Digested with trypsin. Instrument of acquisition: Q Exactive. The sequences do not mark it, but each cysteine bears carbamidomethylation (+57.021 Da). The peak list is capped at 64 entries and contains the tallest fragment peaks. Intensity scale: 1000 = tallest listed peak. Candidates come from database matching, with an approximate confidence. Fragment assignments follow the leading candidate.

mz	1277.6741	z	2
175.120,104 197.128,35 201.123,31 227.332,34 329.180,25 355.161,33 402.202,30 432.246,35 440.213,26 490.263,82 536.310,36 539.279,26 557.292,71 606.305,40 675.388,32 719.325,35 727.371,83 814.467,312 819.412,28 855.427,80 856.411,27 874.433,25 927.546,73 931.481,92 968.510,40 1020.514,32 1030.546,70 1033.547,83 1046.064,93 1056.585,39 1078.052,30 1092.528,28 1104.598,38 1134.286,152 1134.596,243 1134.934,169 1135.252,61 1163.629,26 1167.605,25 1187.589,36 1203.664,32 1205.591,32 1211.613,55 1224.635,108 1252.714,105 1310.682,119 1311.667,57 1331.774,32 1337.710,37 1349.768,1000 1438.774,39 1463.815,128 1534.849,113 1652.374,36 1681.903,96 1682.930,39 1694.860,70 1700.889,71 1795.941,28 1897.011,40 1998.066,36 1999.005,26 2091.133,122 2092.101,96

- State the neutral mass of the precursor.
  Subtract 1.00728 from the m/z and multiply the result by 2: 2553.334 Da.

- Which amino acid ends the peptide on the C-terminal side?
  K, lysine.

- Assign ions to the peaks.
  m/z 432.246: y4+
m/z 814.467: y8+
m/z 927.546: y9+
m/z 1056.585: y10+
m/z 1252.714: y12+
m/z 1349.768: y13+
m/z 675.388: y13++
m/z 1463.815: y14+
m/z 1534.849: y15+
m/z 1681.903: y16+
m/z 1897.011: y18+
m/z 1998.066: y19+
m/z 329.180: b4+
m/z 557.292: b6+
m/z 1020.514: b10+
m/z 1205.591: b12+
m/z 1331.774: y13-H2O+
m/z 1104.598: y21-H2O++
m/z 440.213: b5-H2O+
m/z 539.279: b6-H2O+
m/z 727.371: b8-H2O+
m/z 855.427: b9-H2O+
m/z 856.411: b9-NH3+
m/z 1187.589: b12-H2O+
m/z 197.128: int(PV)
m/z 201.123: int(SL)
m/z 536.310: int(PPVEL)

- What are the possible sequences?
  GSLAEVTSQFANPPVELPATLDAVK, probability 0.99

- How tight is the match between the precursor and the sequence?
  The deviation from the calculated m/z of 1277.6736 is +0.4 ppm.

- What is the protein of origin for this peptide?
  Threonine synthase (thrC, Q1D6W7), residues 415 to 439.